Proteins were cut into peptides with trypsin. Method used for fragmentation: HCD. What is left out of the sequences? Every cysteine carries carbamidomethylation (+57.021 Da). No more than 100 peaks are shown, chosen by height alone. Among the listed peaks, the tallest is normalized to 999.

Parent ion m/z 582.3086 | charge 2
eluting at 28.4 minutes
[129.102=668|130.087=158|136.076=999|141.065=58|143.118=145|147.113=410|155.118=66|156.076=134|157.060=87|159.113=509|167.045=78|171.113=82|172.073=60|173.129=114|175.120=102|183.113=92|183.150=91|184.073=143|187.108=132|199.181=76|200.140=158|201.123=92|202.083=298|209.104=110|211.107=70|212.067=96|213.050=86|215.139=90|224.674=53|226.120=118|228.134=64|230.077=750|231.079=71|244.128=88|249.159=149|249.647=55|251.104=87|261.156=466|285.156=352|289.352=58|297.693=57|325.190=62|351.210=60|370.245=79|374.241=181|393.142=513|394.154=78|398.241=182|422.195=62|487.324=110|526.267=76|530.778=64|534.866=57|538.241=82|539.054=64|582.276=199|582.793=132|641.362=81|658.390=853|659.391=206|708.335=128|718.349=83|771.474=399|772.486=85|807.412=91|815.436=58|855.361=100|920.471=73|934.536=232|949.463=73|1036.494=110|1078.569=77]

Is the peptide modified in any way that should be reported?
The answer is no.

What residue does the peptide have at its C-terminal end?
Residue: lysine (K).

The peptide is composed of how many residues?
Peptide length = 10 residues.

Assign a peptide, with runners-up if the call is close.
NDYIGNLINK (high)

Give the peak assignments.
147.113 y1+ +K, 261.156 y2+ +N, 374.241 y3+ +I, 487.324 y4+ +L, 658.390 y6+ +GN, 771.474 y7+ +I, 934.536 y8+ +Y, 230.077 b2+ +ND, 393.142 b3+ +Y, 129.102 y1-H2O+, 130.087 y1-NH3+, 244.128 y2-NH3+, 641.362 y6-NH3+, 212.067 b2-H2O+, 213.050 b2-NH3+, 202.083 a2+, 143.118 internal-IG-CO, 171.113 internal-IG, 172.073 internal-GN, 200.140 internal-NL-CO, 228.134 internal-NL, 285.156 internal-IGN, 398.241 internal-IGNL, 136.076 Imm-Y, 231.079 b2+ isotope, 659.391 y6+ isotope

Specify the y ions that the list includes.
y1, y2, y3, y4, y6, y7 and y8.

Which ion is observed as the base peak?
m/z 136.076 corresponds to Imm-Y, i.e. the immonium ion of tyrosine.

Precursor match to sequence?
The error is +3.8 ppm relative to the theoretical m/z of 582.3064.

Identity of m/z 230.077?
m/z 230.077 corresponds to b2+, i.e. the first 2 residues (ND), charge 1+.